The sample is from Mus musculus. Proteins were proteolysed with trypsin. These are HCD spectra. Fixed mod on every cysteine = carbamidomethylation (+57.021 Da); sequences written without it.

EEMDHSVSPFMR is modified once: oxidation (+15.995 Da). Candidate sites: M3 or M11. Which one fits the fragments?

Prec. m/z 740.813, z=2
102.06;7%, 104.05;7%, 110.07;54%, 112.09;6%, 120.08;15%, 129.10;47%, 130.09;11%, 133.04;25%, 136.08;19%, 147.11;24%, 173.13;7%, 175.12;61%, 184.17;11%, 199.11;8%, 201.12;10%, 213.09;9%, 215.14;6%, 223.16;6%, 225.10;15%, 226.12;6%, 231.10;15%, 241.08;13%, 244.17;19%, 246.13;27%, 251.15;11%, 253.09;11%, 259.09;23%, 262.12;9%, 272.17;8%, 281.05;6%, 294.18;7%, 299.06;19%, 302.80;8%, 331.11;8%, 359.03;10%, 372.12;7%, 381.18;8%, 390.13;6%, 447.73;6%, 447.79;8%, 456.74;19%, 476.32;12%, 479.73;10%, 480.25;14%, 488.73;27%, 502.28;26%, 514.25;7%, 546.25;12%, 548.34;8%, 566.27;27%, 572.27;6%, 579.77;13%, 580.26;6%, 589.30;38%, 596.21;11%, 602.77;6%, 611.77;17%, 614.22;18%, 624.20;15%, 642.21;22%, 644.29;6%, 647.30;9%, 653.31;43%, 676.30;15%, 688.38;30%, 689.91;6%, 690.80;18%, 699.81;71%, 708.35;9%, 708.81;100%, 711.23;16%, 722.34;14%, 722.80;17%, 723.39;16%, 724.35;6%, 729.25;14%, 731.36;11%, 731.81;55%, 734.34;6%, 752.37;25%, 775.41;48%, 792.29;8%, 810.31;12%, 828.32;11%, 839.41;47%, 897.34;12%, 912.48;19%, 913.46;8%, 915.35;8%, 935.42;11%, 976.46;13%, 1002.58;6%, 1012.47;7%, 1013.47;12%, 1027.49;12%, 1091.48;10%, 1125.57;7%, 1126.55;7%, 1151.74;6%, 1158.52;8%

EEMDHSVSPFM[+15.9949]R, with M11 as the site. M11 fits y8++ at 488.73, y5 at 653.31 and y7 at 839.41; the alternative, M3, fails to.

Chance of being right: 0.99
Interpreted peaks: 175.12 = y1, 566.27 = y4, 653.31 = y5, 752.37 = y6, 839.41 = y7, 976.46 = y8, 488.73 = y8++, 1091.48 = y9, 546.25 = y9++, 611.77 = y10++, 676.30 = y11++, 259.09 = b2, 390.13 = b3, 642.21 = b5, 729.25 = b6, 828.32 = b7, 915.35 = b8, 502.28 = y4-CH4SO, 589.30 = y5-CH4SO, 775.41 = y7-CH4SO, 456.74 = y8-CH4SO++, 479.73 = y8-H2O++, 1027.49 = y9-CH4SO, 514.25 = y9-CH4SO++, 579.77 = y10-CH4SO++, 602.77 = y10-H2O++, 644.29 = y11-CH4SO++, 241.08 = b2-H2O, 372.12 = b3-H2O, 624.20 = b5-H2O, 711.23 = b6-H2O, 810.31 = b7-H2O, 897.34 = b8-H2O, 102.06 = a1, 231.10 = a2, 614.22 = a5, 708.81 = precursor-CH4SO++, 731.81 = precursor-H2O++, 104.05 = immonium M, 110.07 = immonium H, 112.09 = immonium R-NH3, 120.08 = immonium F